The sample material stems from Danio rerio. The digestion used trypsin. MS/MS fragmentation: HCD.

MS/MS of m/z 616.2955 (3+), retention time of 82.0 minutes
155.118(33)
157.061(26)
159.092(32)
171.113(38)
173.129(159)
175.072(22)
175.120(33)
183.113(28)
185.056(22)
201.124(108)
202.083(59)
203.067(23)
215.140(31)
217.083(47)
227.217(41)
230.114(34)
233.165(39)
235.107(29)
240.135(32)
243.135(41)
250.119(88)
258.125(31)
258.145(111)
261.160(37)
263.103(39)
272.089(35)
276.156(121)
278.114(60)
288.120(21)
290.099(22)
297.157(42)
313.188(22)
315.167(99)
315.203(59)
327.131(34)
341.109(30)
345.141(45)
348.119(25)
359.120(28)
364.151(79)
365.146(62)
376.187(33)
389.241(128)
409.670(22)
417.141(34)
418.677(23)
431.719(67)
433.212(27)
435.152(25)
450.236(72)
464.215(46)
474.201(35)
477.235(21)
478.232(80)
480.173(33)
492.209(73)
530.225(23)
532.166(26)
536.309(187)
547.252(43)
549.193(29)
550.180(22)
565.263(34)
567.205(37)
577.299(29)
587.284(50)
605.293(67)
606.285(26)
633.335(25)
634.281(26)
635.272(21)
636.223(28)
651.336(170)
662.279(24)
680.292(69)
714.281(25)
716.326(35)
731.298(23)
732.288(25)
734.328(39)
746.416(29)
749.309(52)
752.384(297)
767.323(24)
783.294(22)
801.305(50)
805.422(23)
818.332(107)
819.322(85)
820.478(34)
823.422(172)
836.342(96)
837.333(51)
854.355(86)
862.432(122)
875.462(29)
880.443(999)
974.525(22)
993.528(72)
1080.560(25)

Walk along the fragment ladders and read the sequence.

Since the precursor at m/z 616.2955 has charge 3+, its neutral mass is 1845.865 Da.

In the y series, reading runs from the C-terminus and begins at water plus a proton (19.018):
y2 276.156: +257.138 = tentatively E + K, or R + T, order unknown
y3 389.241: +113.085 = L/I
y4 536.309: +147.068 = F
y5 651.336: +115.027 = D
y6 752.384: +101.048 = T
y7 823.422: +71.038 = A
y8 880.443: +57.021 = G
y9 993.528: +113.085 = L/I
y10 1080.560: +87.032 = S
The gap from the last y ion to the whole peptide (MH+) is 766.31, which corresponds to an unread stretch

b series, read from the N-terminus, beginning at a proton (1.007):
b2 201.124: +200.117 = tentatively L/I + S, or T + V, order unknown
b3 315.167: +114.043 = N
b4 478.232: +163.065 = Y
b5 565.263: +87.031 = S
b6 680.292: +115.029 = D
b7 767.323: +87.031 = S
b8 854.355: +87.032 = S

The steps fix [200.117]NYSDSSLGATDFL[257.138], where a mass stands for residues that they leave open. Leu and Ile weigh the same, so both are written L.

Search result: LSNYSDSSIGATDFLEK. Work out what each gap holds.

200.117: LS, 200.116 by calculation
257.138: EK, 257.138 by calculation
The whole peptide comes to 1845.863 Da, against 1845.865 measured.

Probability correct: 99%
Annotated peaks:
mz,ion
157.061,internal SS-H2O
171.113,internal IG
173.129,a2
175.072,internal SS
183.113,b2-H2O
185.056,internal SD-H2O
201.124,b2
202.083,internal SN
203.067,internal SD
215.140,internal LE-CO
217.083,internal TD
230.114,internal GAT
233.165,internal FL-CO
235.107,internal DF-CO
243.135,internal LE
250.119,internal NY-CO
258.145,y2-H2O
261.160,internal FL
263.103,internal DF
272.089,internal SDS-H2O
276.156,y2
278.114,internal NY
288.120,internal ATD
290.099,internal SDS
297.157,b3-H2O
315.167,b3
345.141,internal GATD
364.151,internal TDF
365.146,internal SNY
376.187,internal DFL
389.241,y3
431.719,y8-H2O++
450.236,a4
477.235,internal TDFL
478.232,b4
480.173,internal NYSD
536.309,y4
547.252,b5-H2O
565.263,b5
651.336,y5
662.279,b6-H2O
680.292,b6
749.309,b7-H2O
752.384,y6
767.323,b7
823.422,y7
836.342,b8-H2O
837.333,b8-NH3
854.355,b8
862.432,y8-H2O
880.443,y8
993.528,y9
1080.560,y10